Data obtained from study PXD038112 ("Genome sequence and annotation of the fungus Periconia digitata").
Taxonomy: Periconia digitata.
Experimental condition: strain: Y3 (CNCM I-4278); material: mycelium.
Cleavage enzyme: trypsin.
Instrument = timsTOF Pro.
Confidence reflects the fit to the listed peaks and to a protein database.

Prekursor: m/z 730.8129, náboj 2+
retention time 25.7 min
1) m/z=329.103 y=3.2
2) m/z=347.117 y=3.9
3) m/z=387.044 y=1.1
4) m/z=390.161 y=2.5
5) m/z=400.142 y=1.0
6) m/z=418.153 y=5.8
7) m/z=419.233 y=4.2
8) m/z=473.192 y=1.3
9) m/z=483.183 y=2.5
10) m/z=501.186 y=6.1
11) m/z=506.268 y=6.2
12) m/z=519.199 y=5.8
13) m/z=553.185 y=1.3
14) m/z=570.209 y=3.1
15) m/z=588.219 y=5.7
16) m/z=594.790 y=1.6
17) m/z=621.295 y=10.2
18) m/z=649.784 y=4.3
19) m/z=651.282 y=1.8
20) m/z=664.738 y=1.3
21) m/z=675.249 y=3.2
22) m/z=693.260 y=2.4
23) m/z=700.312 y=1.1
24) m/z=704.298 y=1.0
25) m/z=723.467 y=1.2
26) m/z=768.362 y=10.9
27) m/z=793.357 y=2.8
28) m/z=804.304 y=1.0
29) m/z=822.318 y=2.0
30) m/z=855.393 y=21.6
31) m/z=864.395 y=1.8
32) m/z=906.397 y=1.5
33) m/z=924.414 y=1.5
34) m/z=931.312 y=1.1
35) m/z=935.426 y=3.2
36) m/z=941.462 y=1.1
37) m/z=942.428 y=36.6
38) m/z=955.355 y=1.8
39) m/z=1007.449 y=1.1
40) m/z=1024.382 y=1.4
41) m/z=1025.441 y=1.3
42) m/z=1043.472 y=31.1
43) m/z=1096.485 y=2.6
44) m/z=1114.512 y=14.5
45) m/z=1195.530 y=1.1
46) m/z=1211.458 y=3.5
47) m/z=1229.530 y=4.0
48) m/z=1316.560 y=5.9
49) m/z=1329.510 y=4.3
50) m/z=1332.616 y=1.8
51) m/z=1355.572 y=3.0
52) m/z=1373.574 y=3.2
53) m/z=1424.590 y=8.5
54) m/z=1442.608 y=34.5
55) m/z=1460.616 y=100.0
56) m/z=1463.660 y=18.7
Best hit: SGSDATSSFDSPFR [99%]
Elemental formula: C61H89N17O25; Calculated monoisotopic mass: 1459.6216 Da; Precursor mass error: -7.0 ppm; Explained intensity: 74%; Protein match: Cytochrome b-c1 complex subunit Rieske, mitochondrial (PDIGIT_LOCUS1940, A0A9W4U4J9); Termini: one end was not made by the enzyme; Order taken from the database: P12-R14
Peak labels: {"329.103": "b(4)-H2O", "347.117": "b(4)", "390.161": "a(5)", "400.142": "b(5)-H2O", "418.153": "b(5)", "419.233": "y(3)", "501.186": "b(6)-H2O", "506.268": "y(4)", "519.199": "b(6)", "588.219": "b(7)-H2O", "621.295": "y(5)", "649.784": "y(12)-H2O++", "675.249": "b(8)-H2O", "693.260": "b(8)", "768.362": "y(6)", "822.318": "b(9)-H2O", "855.393": "y(7)", "924.414": "y(8)-H2O", "942.428": "y(8)", "955.355": "b(10)", "1024.382": "b(11)-H2O", "1043.472": "y(9)", "1096.485": "y(10)-H2O", "1114.512": "y(10)", "1229.530": "y(11)", "1316.560": "y(12)", "1355.572": "y(13)-H2O", "1373.574": "y(13)", "1460.616": "prec"}